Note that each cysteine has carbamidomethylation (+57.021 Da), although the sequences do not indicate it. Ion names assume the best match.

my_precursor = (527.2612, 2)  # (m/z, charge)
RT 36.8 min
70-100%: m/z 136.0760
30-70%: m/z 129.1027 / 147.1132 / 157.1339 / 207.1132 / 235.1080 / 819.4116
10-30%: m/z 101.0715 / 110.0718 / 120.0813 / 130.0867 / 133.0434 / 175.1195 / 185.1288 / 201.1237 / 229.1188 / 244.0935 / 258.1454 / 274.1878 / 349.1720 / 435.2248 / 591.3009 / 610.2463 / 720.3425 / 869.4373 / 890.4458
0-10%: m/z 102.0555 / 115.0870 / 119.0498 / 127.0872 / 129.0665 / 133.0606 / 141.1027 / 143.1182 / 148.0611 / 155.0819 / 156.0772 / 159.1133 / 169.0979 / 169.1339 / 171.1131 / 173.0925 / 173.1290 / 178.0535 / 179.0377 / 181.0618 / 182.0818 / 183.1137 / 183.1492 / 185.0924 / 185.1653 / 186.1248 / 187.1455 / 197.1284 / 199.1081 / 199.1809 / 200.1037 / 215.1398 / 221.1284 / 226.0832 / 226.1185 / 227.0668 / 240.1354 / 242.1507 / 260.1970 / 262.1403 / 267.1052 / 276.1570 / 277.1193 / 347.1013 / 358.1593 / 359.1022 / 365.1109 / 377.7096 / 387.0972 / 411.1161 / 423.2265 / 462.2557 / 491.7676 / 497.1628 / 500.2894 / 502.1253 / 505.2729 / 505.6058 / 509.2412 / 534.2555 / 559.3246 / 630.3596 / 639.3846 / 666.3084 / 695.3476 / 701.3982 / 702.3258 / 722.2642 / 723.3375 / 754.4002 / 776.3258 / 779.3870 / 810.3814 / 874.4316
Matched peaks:
ion	m/z
y1	147.1132
y2	262.1403
y3	349.1720
y4	462.2557
y5	591.3009
y6	720.3425
y7	819.4116
y8	890.4458
b2	235.1080
y1-H2O	129.1027
y1-NH3	130.0867
y6-H2O	702.3258
a2	207.1132
VEE internal	358.1593
imm E	102.0555
imm Y	136.0760
Interpretation: YAVEEISDK (prob. 0.99)
Modified residues: none | Theoretical neutral mass: 1052.5026 Da | Precursor error: +5.0 ppm | Bonds covered: 8 of 8

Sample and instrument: Enzymatic digestion was performed using trypsin. For these measurements the instrument was Q Exactive and fragmentation was done by HCD.